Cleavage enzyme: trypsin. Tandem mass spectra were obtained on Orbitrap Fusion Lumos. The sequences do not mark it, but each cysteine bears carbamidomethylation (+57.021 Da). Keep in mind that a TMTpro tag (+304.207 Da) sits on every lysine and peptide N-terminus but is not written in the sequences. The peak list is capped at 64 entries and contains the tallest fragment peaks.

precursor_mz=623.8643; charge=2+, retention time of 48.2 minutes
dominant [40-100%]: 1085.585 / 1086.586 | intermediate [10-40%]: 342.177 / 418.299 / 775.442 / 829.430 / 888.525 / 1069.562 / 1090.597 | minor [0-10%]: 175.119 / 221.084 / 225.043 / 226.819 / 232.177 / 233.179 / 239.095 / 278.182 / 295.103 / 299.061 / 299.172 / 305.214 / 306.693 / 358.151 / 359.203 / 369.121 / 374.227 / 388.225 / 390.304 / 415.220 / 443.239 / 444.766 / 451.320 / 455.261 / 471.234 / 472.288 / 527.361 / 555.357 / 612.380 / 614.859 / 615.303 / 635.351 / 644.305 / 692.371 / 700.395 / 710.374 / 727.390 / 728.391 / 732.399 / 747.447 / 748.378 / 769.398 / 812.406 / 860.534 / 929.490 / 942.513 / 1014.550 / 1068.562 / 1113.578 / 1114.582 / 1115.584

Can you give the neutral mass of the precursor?
By the relation M = (m/z − 1.00728) × 2, M is 1245.714 Da.

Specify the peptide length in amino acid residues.
Residue count: 8.

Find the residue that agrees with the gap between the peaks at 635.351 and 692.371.
The two peaks differ by 57.020; this matches glycine (G), residue mass 57.021.

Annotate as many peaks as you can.
829.430 = y7, 418.299 = b1, 342.177 = y3-NH3, 775.442 = b4, 888.525 = b5, 692.371 = y6, 359.203 = y3, 390.304 = a1, 388.225 = b4++, 471.234 = internal-HGYL, 305.214 = cleaved tag, 612.380 = b3, 175.119 = y1, 747.447 = a4, 555.357 = b2, 614.859 = precursor-H2O++, 812.406 = y7-NH3, 472.288 = y4, 444.766 = b5++, 635.351 = y5, 860.534 = a5, 358.151 = internal-HGY, 527.361 = a2, 455.261 = y4-NH3, 415.220 = y7++

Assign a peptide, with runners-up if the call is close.
1. LHGYLPSR | secure

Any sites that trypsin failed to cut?
None present.

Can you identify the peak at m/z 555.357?
The identity of the m/z 555.357 peak is b2: the first 2 residues (LH), charge 1+.